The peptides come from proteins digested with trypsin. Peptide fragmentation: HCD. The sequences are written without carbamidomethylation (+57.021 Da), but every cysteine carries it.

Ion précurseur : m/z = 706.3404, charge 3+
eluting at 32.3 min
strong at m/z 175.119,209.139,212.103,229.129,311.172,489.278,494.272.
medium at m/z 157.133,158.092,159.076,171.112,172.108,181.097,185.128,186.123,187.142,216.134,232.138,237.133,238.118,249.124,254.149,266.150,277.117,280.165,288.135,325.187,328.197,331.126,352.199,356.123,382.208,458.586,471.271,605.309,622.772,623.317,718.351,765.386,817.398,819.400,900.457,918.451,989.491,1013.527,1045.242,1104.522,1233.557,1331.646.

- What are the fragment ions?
  y1 175.119
y4 494.272
y5 623.317
y7 817.398
y8 918.451
y9 989.491
y10 1104.522
y12 1331.646
b2 159.076
y1-NH3 158.092
y5-H2O 605.309
b3-H2O 288.135
int TIH 352.199

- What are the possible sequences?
  GTFETIHVQDATGHEFATR
Conf.: high, 99%

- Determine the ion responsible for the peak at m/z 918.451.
  That's y8 at m/z 918.451, in other words the last 8 residues (TGHEFATR), charge 1+.

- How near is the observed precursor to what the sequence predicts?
  +0.9 ppm, based on a calculated m/z of 706.3397.

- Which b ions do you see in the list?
  b2.

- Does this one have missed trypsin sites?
  There are none.